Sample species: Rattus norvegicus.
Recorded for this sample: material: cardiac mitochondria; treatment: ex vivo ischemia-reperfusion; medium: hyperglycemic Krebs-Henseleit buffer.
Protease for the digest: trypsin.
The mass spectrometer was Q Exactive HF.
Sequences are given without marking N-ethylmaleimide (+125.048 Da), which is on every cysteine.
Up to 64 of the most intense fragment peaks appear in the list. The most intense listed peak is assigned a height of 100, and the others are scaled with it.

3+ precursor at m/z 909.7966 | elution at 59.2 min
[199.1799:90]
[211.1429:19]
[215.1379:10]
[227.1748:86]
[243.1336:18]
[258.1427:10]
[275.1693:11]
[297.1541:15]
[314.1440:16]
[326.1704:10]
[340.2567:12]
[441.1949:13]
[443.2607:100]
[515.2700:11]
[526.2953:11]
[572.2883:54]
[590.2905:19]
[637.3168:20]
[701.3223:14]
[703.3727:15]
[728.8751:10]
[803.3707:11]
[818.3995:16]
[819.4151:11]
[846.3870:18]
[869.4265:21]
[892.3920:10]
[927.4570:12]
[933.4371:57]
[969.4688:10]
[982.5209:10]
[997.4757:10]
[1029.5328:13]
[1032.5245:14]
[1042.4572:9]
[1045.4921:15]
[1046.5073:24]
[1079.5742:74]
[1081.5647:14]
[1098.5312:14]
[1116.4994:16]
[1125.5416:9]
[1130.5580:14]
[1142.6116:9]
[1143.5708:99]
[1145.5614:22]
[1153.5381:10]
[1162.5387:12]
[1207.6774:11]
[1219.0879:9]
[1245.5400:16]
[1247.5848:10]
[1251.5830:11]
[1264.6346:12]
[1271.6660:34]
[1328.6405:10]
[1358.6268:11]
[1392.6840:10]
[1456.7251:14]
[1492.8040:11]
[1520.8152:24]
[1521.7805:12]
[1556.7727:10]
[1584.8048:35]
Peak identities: 275.1693 is y2; 443.2607 is y4; 590.2905 is y5; 703.3727 is y6; 818.3995 is y7; 933.4371 is y8; 1046.5073 is y9; 1143.5708 is y10; 572.2883 is y10++; 1328.6405 is y12; 227.1748 is b2; 340.2567 is b3; 1029.5328 is b8; 515.2700 is b8++; 1142.6116 is b9; 1271.6660 is b10; 1456.7251 is b12; 728.8751 is b12++; 1584.8048 is b13; 258.1427 is y2-NH3; 526.2953 is y5-CH4SO; 869.4265 is y8-CH4SO; 1125.5416 is y10-H2O; 199.1799 is a2; 211.1429 is int PI; 215.1379 is int IE-CO; 243.1336 is int IE; 297.1541 is int PAQ; 314.1440 is int QGQ; 326.1704 is int PID; 441.1949 is int PIDD
Interpretation: LLIEM[+15.9949]EQRLEQGQPIDDLM[+15.9949]PAQK (0.99)
Mods: oxidation on M5 and oxidation on M19
Formula: C116H195N31O40S2
Error: +2.2 ppm
Matched intensity: 64%
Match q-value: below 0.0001
Source protein: Creatine kinase B-type (Ckb, P07335)
Residues: 359-381
Organism: Rattus norvegicus
Measured neutral mass: 2726.368 Da